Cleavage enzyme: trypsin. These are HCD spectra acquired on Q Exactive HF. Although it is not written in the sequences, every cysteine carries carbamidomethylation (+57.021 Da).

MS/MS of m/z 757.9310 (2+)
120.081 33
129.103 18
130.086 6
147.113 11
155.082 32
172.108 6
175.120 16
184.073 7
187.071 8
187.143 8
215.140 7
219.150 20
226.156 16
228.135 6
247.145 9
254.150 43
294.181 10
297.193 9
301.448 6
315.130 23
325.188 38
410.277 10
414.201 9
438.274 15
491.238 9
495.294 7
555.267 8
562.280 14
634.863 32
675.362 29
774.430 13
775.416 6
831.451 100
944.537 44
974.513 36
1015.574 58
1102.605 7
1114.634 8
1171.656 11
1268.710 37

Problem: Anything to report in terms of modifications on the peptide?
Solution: No, none.

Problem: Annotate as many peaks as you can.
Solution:
m/z 120.081: F immonium
m/z 155.082: internal-PG
m/z 175.120: y1
m/z 219.150: a2
m/z 228.135: internal-GVA
m/z 247.145: b2
m/z 254.150: internal-PGV
m/z 325.188: internal-PGVA
m/z 438.274: internal-PGVAL
m/z 491.238: y4
m/z 495.294: internal-PGVALG
m/z 562.280: y5
m/z 634.863: y13^2+
m/z 675.362: y6
m/z 774.430: y7
m/z 831.451: y8
m/z 944.537: y9
m/z 1015.574: y10
m/z 1114.634: y11
m/z 1171.656: y12
m/z 1268.710: y13

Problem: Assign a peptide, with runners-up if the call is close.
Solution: VFPGVALGVIACGVR
Match probability: 0.99

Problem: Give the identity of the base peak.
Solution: m/z 831.451: y8, the last 8 residues (GVIACGVR), charge 1+.

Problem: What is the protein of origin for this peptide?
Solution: Malic enzyme (me3, A4QPA0), residues 491 to 505.